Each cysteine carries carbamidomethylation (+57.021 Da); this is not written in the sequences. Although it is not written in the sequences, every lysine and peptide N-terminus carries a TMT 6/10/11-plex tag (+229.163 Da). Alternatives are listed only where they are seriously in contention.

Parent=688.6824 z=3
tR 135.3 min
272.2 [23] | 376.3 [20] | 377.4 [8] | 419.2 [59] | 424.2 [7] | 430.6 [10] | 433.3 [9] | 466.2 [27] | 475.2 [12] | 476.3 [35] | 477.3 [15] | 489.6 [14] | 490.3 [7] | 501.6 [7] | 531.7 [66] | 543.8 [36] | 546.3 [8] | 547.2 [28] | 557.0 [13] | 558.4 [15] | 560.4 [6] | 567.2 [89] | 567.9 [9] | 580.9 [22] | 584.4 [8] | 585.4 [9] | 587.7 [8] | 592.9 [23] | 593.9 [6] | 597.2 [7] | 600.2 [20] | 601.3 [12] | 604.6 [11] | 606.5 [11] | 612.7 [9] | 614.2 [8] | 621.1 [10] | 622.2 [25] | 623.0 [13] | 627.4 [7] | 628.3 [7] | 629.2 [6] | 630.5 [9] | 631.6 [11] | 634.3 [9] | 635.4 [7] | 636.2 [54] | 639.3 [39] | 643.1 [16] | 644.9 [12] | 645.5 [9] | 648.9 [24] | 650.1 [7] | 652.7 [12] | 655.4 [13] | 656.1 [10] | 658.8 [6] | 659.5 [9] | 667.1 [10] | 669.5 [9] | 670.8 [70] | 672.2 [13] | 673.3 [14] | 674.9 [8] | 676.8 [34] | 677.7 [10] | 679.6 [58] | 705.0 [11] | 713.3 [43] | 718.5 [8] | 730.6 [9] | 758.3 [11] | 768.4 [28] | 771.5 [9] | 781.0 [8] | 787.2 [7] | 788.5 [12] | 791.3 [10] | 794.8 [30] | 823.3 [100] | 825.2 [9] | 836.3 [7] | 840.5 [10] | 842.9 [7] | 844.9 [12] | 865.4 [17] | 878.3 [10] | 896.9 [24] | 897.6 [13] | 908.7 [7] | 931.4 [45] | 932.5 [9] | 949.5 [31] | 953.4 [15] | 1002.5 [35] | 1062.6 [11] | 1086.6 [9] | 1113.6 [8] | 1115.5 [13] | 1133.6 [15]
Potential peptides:
1) IM[Oxidation]SDVSAIAYEYGFPR (prob. 0.99)
Molecular formula: C91[13C]4H143N20[15N]O28S | Mass error: +0.8 ppm | Explained intensity: 43% | Bonds covered: 10 of 15 | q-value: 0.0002
Peak assignments: 272.2 (y2), 419.2 (y3), 476.3 (y4), 477.3 (y4 M+1), 490.3 (b2), 501.6 (y8++), 531.7 (b8++), 558.4 (y9++ or b9-H2O++), 567.2 (b9++), 628.3 (y11-H2O++), 639.3 (y5), 648.9 (b10++), 713.3 (b11++), 768.4 (y6), 791.3 (b5), 794.8 (b12++), 823.3 (b13++), 896.9 (b14++), 931.4 (y7), 932.5 (y7 M+1), 949.5 (b7), 1002.5 (y8), 1062.6 (b8), 1115.5 (y9), 1133.6 (b9)

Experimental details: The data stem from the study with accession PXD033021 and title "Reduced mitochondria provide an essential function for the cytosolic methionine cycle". The sample is from Paratrimastix pyriformis. Sample details: material: cells; tmt channels: differential centrifugation subcellular fractions (LOPIT). Protease used: trypsin. The instrument in this experiment was Orbitrap Fusion; ions were fragmented by CID. Fragment m/z values are accurate only to about 0.5.